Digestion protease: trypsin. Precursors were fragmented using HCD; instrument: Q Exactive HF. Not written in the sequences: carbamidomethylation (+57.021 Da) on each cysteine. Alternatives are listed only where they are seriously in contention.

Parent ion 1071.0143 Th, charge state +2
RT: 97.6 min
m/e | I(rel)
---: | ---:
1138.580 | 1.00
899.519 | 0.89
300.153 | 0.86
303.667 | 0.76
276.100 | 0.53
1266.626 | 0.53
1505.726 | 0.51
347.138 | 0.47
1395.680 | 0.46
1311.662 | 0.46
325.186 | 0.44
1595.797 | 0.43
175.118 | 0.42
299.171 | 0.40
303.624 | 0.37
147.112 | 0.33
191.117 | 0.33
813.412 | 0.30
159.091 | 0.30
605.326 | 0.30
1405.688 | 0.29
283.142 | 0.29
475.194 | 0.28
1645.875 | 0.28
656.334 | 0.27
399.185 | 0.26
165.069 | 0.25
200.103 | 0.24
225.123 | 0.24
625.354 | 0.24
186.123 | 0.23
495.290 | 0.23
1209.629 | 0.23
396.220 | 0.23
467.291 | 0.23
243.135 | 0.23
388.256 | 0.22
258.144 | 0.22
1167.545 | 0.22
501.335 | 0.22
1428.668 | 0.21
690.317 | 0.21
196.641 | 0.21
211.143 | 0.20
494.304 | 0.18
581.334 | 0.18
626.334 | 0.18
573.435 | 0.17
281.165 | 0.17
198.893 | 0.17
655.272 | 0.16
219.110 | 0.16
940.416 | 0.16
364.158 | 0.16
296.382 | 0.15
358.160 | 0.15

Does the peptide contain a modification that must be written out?
Yes. To be listed: oxidation on M1.

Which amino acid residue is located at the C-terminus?
K, lysine.

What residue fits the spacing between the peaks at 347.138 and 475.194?
The spacing of 128.056 matches glutamine (Q), whose residue mass is 128.059.

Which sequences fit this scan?
M[+15.9949]QAQASIEGAPEVTMSSLFK [high]

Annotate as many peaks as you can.
mz,ion
147.112,y_1
276.100,b_2
283.142,b_3-CH4SO
300.153,IEG internal
347.138,b_3
475.194,b_4
494.304,y_4
581.334,y_5
813.412,y_7
1138.580,y_10
1209.629,y_11
1266.626,y_12
1395.680,y_13
1595.797,y_15
Probable co-eluting peptide: APLNVTNTAGTSLPSVDLLQK (2+), giving y_3 388.256, b_4 396.220, b_5 495.290, y_4 501.335, y_8 899.519